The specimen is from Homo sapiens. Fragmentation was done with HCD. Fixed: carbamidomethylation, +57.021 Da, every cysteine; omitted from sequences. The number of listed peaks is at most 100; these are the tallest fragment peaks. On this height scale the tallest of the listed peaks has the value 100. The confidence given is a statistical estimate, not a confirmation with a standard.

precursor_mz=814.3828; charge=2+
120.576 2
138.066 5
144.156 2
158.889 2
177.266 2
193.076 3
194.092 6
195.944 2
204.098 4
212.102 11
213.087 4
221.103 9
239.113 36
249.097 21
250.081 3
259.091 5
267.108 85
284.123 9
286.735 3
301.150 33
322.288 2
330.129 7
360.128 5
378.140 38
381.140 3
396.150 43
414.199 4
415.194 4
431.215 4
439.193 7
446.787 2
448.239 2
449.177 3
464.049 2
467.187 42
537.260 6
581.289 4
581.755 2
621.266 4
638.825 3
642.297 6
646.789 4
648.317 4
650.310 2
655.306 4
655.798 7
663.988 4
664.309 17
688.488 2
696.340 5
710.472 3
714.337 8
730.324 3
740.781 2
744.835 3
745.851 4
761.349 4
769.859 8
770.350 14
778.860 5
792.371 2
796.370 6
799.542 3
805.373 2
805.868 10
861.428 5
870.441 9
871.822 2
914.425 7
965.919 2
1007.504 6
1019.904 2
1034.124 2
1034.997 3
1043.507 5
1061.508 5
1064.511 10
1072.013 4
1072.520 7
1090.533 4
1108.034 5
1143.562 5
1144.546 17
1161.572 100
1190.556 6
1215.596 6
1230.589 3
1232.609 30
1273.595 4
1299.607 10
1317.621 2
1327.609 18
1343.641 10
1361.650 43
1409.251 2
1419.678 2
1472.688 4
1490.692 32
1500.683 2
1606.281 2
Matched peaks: 204.10 is y2+ | 212.10 is NP internal | 239.11 is a2+ | 249.10 is b2-H2O+ | 259.09 is EE internal | 267.11 is b2+ | 284.12 is y3-NH3+ | 301.15 is y3+ | 330.13 is EEA internal | 378.14 is b3-H2O+ | 396.15 is b3+ | 414.20 is PTTN internal | 415.19 is y4+ | 439.19 is a4+ | 448.24 is PGHR internal | 449.18 is b4-H2O+ | 467.19 is b4+ | 581.29 is y11++ | 621.27 is b6+ | 655.31 is b12-H2O++ | 655.80 is b12-NH3++ | 664.31 is b12++ | 714.34 is y7+ | 745.85 is y14++ | 761.35 is b14-NH3++ | 769.86 is b14++ | 805.37 is precursor-H2O++ | 805.87 is precursor-NH3++ | 870.44 is y8+ | 914.43 is b8+ | 1007.50 is y9+ | 1064.51 is y10+ | 1143.56 is y11-H2O+ | 1144.55 is y11-NH3+ | 1161.57 is y11+ | 1232.61 is y12+ | 1299.61 is a12+ | 1327.61 is b12+ | 1343.64 is y13-H2O+ | 1361.65 is y13+ | 1472.69 is y14-H2O+ | 1490.69 is y14+
Interpretation: HEEAPGHRPTTNPNA - 99%
Calculated monoisotopic mass: 1626.7499 Da
Intensity explained: 77%
Bonds covered: 12 of 14
Taxon: Homo sapiens